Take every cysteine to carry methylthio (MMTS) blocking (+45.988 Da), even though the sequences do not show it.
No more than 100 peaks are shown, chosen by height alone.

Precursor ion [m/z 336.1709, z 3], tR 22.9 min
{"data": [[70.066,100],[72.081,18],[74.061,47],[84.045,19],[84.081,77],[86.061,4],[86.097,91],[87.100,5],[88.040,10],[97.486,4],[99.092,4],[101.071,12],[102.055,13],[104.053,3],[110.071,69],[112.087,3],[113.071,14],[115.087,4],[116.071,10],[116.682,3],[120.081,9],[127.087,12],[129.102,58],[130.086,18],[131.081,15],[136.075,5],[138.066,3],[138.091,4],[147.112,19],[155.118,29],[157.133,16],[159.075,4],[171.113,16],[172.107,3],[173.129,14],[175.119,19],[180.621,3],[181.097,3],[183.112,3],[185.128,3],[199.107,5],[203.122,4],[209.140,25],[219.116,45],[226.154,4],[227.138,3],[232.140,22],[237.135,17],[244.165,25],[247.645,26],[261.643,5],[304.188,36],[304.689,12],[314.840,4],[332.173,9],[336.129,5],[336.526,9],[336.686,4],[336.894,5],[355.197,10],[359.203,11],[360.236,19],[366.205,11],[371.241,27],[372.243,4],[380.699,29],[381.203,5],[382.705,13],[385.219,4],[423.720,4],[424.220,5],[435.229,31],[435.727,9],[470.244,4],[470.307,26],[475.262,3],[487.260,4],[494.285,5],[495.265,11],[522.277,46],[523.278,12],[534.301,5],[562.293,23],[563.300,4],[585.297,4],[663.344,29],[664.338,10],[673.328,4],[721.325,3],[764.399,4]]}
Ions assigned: 175.119 y1 +R, 232.140 y2 +G, 360.236 y3 +K, 180.621 y3^2, 475.262 y4 +D, 562.293 y5 +S, 663.344 y6 +T, 332.173 y6^2, 380.699 y7^2 +P, 172.107 y3-NH3^2, 183.112 b2-CH4SO, 219.116 a2, 314.840 parent-CH4SO^3, 70.066 Imm-P, 72.081 Imm-V, 74.061 Imm-T, 84.081 Imm-K-NH3, 88.040 Imm-D, 104.053 Imm-M, 112.087 Imm-R-NH3, 381.203 y7^2 iso1, 563.300 y5 iso1
Suggested sequence: M(ox)VPTSDKGR
Estimated confidence: 99%
PTMs: oxidation on M1 | Calculated mass: 1005.4913 Da | Error: -0.5 ppm | Cleavages seen: 7 of 8 | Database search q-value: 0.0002 | Species: Saccharomyces cerevisiae

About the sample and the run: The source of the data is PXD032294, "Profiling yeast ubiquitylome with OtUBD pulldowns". organism=Saccharomyces cerevisiae. Sample details: material: whole cell lysate, affinity pulldown eluate; medium: YPD; time: mid-exponential phase. The enzyme used for digestion was trypsin. Note that the instrument was Q Exactive.